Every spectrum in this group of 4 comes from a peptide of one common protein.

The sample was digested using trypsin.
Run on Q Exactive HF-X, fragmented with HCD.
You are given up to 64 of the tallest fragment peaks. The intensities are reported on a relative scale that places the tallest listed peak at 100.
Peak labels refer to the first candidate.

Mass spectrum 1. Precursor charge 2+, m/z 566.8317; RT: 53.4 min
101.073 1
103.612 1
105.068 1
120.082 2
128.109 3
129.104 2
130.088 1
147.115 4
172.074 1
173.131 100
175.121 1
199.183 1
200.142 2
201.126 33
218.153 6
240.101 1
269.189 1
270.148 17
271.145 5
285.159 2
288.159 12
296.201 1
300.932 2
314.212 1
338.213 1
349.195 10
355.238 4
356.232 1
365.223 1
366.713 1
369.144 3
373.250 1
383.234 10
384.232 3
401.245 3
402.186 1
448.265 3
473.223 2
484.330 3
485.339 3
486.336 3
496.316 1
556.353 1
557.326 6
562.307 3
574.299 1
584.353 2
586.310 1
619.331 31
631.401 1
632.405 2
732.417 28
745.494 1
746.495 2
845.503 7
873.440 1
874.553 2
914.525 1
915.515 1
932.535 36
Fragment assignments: 147.12: y(1), 218.15: y(2), 349.20: y(3), 448.27: y(4), 562.31: y(5), 619.33: y(6), 732.42: y(7), 366.71: y(7)++, 845.50: y(8), 932.54: y(9), 201.13: b(2), 288.16: b(3), 401.25: b(4), 915.52: b(9), 129.10: y(1)-H2O, 130.09: y(1)-NH3, 200.14: y(2)-H2O, 914.53: y(9)-H2O, 270.15: b(3)-H2O, 383.23: b(4)-H2O, 496.32: b(5)-H2O, 173.13: a(2), 373.25: a(4), 172.07: GN internal, 271.15: GNV internal, 285.16: LGN internal, 296.20: ISL-H2O internal, 314.21: ISL internal, 384.23: LGNV internal, 402.19: GNVM internal
Candidates, best first:
#1 SISLLGNVMAK, firm, 99%

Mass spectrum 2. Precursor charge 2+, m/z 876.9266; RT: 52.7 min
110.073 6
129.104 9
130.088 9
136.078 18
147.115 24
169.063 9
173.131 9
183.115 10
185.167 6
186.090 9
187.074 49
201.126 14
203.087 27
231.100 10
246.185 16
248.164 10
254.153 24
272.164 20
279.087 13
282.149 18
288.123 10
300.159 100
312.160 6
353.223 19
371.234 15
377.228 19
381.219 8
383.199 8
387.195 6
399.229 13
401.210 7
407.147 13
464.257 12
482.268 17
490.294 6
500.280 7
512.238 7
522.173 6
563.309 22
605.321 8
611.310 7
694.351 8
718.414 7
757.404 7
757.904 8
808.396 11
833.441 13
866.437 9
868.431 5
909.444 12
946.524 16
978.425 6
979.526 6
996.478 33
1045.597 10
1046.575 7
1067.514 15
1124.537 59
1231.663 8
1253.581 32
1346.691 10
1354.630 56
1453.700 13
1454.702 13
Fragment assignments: 147.12: y(1), 246.19: y(2), 377.23: y(3), 563.31: y(4), 694.35: y(5), 808.40: y(6), 909.44: y(7), 996.48: y(8), 1067.51: y(9), 1124.54: y(10), 1253.58: y(11), 1354.63: y(12), 1453.70: y(13), 187.07: b(2), 300.16: b(3), 399.23: b(4), 500.28: b(5), 129.10: y(1)-H2O, 130.09: y(1)-NH3, 169.06: b(2)-H2O, 282.15: b(3)-H2O, 381.22: b(4)-H2O, 482.27: b(5)-H2O, 611.31: b(6)-H2O, 272.16: a(3), 371.23: a(4), 173.13: VT-CO internal, 183.12: VT-H2O internal, 201.13: VT internal, 231.10: TE internal, 288.12: TEG internal, 387.20: VTEG internal, 1454.70: y(13) isotope
Candidates, best first:
#1 EGIVTEGASTNMWMVK, firm, 99%
Probable co-eluting peptide: M[Oxidation]MQDGEVLDIDEITK [z=2] - 248.16: y(2), 279.09: b(2), 407.15: b(3), 490.29: y(4), 522.17: b(4), 605.32: y(5), 833.44: y(7), 946.52: y(8), 1045.60: y(9), 1231.66: y(11), 1346.69: y(12)

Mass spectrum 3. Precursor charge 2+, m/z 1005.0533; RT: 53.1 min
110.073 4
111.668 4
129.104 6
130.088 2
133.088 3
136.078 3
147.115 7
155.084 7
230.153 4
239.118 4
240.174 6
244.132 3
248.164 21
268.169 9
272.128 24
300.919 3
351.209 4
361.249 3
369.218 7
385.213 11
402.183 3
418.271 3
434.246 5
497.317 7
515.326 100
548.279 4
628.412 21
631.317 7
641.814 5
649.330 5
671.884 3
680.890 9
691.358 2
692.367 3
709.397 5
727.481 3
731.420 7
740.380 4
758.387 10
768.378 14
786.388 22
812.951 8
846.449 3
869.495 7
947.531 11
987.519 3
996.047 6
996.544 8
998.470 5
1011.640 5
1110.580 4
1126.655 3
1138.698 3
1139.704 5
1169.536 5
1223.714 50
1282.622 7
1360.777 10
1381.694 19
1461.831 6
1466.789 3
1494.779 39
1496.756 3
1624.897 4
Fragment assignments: 147.12: y(1), 248.16: y(2), 361.25: y(3), 418.27: y(4), 515.33: y(5), 628.41: y(6), 727.48: y(7), 1011.64: y(10), 1126.66: y(11), 1223.71: y(12), 1360.78: y(13), 680.89: y(13)++, 1461.83: y(14), 731.42: y(14)++, 1624.90: y(15), 812.95: y(15)++, 869.50: y(16)++, 947.53: y(18)++, 272.13: b(3), 385.21: b(4), 548.28: b(5), 649.33: b(6), 786.39: b(7), 998.47: b(9), 1169.54: b(11), 1282.62: b(12), 641.81: b(12)++, 1381.69: b(13), 1494.78: b(14), 129.10: y(1)-H2O, 130.09: y(1)-NH3, 230.15: y(2)-H2O, 497.32: y(5)-H2O, 671.88: y(13)-H2O++, 631.32: b(6)-H2O, 768.38: b(7)-H2O, 244.13: a(3), 1466.79: a(14), 996.05: precursor-H2O++, 996.54: precursor-NH3++, 155.08: PG internal, 239.12: TH internal, 268.17: LPG internal, 369.22: PGIT internal, 402.18: YTH internal, 110.07: immonium H, 136.08: immonium Y
Candidates, best first:
#1 DGVIYTHPDGNLVLPGITK, firm, 99%

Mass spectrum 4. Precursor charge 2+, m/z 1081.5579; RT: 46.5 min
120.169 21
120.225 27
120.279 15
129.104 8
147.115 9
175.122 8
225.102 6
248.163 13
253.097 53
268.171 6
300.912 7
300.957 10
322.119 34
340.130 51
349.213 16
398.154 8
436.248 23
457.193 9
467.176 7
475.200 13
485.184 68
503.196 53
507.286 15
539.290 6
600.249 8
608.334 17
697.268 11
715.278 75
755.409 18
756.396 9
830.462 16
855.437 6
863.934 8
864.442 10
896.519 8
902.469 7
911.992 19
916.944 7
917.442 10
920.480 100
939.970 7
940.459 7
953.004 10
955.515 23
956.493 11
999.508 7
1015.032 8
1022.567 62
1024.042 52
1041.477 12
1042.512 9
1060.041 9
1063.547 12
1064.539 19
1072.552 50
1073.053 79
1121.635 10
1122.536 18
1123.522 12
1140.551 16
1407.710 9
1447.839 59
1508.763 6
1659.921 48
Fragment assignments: 147.12: y(1), 248.16: y(2), 349.21: y(3), 436.25: y(4), 507.29: y(5), 608.33: y(6), 755.41: y(7), 1022.57: y(10), 1121.64: y(11), 1447.84: y(14), 1659.92: y(16), 830.46: y(16)++, 911.99: y(17)++, 955.52: y(18)++, 1024.04: y(19)++, 253.10: b(2), 340.13: b(3), 503.20: b(4), 600.25: b(5), 715.28: b(6), 1041.48: b(9), 1140.55: b(10), 1407.71: b(13), 863.93: b(16)++, 129.10: y(1)-H2O, 1015.03: y(19)-H2O++, 322.12: b(3)-H2O, 485.18: b(4)-H2O, 697.27: b(6)-H2O, 1122.54: b(10)-H2O, 1123.52: b(10)-NH3, 225.10: a(2), 475.20: a(4), 1072.55: precursor-H2O++, 1073.05: precursor-NH3++, 268.17: VPA internal, 539.29: PDPTK internal, 864.44: b(16)++ isotope
Candidates, best first:
#1 DHSYPDPTKVPAVFTASTTK, firm, 99%

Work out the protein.
D-alanine aminotransferase (dat, A0A7Z8CYZ4, Carnobacterium divergens).

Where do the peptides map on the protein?
DHSYPDPTKVPAVFTASTTK (100-119), SISLLGNVMAK (148-158), EGIVTEGASTNMWMVK (174-189), DGVIYTHPDGNLVLPGITK (190-208).

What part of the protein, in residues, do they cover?
That is 66 of 286 residues, so 23%.